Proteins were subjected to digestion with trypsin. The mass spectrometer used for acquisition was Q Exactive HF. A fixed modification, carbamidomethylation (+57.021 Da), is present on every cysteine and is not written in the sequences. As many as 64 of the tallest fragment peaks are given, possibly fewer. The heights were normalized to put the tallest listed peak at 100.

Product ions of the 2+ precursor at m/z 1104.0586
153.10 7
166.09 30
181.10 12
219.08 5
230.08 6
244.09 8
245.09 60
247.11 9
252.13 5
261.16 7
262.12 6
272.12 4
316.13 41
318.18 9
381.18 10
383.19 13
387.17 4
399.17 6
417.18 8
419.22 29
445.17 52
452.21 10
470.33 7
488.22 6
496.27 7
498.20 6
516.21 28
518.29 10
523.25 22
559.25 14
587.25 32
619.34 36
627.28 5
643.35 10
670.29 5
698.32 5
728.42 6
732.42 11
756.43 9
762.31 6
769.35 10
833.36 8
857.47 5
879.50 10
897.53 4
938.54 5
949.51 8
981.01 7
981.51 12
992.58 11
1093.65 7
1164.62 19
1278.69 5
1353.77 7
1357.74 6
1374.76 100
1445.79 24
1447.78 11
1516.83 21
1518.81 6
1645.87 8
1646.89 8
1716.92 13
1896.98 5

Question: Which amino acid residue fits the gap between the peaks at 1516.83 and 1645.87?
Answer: Delta = 129.04; match: glutamate (E) (residue mass 129.04).

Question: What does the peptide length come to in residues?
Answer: It contains 21 residues.

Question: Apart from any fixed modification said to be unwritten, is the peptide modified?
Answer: Yes, oxidation on M2 and oxidation on M4.

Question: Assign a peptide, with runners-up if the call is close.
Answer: {"VM(ox)PM(ox)AEAAPLGDLFITVTGNK": "99%"}

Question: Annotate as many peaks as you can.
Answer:
  261.16 y2
  318.18 y3
  419.22 y4
  518.29 y5
  619.34 y6
  732.42 y7
  879.50 y8
  992.58 y9
  1164.62 y11
  1374.76 y13
  1445.79 y14
  1516.83 y15
  1645.87 y16
  1716.92 y17
  981.01 y19^2
  247.11 b2
  762.31 b7
  833.36 b8
  1357.74 y13-NH3
  627.28 b6-CH4SO
  698.32 b7-CH4SO
  769.35 b8-CH4SO
  272.12 int. AEA
  316.13 int. PM(ox)A
  383.19 int. PLGD
  445.17 int. PM(ox)AE
  496.27 int. PLGDL
  516.21 int. PM(ox)AEA
  587.25 int. PM(ox)AEAA
  643.35 int. PLGDLF
  981.51 y19^2 13C